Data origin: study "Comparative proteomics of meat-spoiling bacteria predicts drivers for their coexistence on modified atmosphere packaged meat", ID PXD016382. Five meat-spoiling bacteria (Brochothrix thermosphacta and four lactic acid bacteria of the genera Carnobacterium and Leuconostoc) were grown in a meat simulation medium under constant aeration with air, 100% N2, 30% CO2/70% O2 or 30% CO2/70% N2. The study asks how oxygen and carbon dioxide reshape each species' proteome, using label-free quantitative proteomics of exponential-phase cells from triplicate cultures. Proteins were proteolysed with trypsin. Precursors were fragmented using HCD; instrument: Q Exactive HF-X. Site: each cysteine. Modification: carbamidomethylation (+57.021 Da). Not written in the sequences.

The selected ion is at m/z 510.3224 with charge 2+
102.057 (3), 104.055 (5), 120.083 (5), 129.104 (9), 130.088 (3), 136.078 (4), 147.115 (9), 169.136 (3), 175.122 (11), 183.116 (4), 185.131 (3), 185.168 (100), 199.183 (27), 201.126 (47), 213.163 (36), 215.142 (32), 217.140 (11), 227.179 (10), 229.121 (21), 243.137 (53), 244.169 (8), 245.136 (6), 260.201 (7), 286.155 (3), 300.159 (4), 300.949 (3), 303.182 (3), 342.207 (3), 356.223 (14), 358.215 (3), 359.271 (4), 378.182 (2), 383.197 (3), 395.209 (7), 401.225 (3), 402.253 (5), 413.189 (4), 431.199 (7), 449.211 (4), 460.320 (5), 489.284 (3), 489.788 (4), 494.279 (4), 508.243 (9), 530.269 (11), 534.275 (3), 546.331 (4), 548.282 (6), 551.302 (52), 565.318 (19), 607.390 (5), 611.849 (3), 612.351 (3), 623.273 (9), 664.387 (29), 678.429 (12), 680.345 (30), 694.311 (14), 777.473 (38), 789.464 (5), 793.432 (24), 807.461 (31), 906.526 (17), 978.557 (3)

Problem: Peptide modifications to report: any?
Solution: Nope.

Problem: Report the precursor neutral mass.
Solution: Using (m/z − 1.00728) × 2, the mass is 1018.630 Da.

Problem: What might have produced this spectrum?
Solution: LVEAFTVIK (highly likely)

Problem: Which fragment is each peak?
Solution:
  147.115 y1
  260.201 y2
  359.271 y3
  460.320 y4
  607.390 y5
  678.429 y6
  213.163 b2
  342.207 b3
  129.104 y1-H2O
  130.088 y1-NH3
  789.464 y7-H2O
  185.168 a2
  300.159 VEA internal
  449.211 EAFT internal
  102.057 Imm-E
  120.083 Imm-F

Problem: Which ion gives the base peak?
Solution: Identity of m/z 185.168: a2 - the first 2 residues (LV), charge 1+, minus CO.